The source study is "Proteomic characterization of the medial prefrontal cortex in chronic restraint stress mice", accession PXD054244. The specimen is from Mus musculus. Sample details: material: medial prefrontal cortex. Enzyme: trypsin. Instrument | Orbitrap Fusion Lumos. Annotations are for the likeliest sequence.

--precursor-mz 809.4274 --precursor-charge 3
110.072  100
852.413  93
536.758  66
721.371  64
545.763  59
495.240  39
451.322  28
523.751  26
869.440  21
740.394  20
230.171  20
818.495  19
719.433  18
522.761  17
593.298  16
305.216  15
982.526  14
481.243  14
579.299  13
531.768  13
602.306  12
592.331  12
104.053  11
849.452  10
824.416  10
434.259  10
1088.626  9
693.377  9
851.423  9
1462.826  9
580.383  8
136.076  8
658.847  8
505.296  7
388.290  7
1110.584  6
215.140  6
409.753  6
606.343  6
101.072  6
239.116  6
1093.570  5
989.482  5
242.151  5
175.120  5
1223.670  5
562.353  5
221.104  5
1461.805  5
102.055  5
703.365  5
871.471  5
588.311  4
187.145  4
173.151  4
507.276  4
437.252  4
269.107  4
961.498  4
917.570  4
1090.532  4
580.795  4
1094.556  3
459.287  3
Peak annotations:
y1: 451.32
y3: 740.39
y4: 869.44
y5: 982.53
y6: 1110.58
y7: 1223.67
y13++: 961.50
b1: 434.26
b2: 505.30
b3: 592.33
b4: 721.37
b5: 852.41
b6: 989.48
b6++: 495.24
b7: 1090.53
b7++: 545.76
b8++: 602.31
b9++: 658.85
y2-H2O: 562.35
y4-H2O: 851.42
b4-H2O: 703.37
b7-H2O++: 536.76
b8-H2O++: 593.30
a4: 693.38
a5: 824.42
int TL-CO: 187.15
int TL: 215.14
int HT-H2O: 221.10
int HT: 239.12
int LQ: 242.15
int MH: 269.11
immonium Q: 101.07
immonium E: 102.06
immonium M: 104.05
immonium H: 110.07
tag ion: 305.22
Rank 1: (tmtpro)-EASEMHTLLQLEC(cam)EK(tmtpro) (confidence 99%)
Elemental formula: C91[13C]14H174N22[15N]4O34S2
Calculated mass: 2425.2478 Da
Mass error: +5.2 ppm
Cleavages seen: 13 of 14
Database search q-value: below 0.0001
Order taken from the database: C13-E14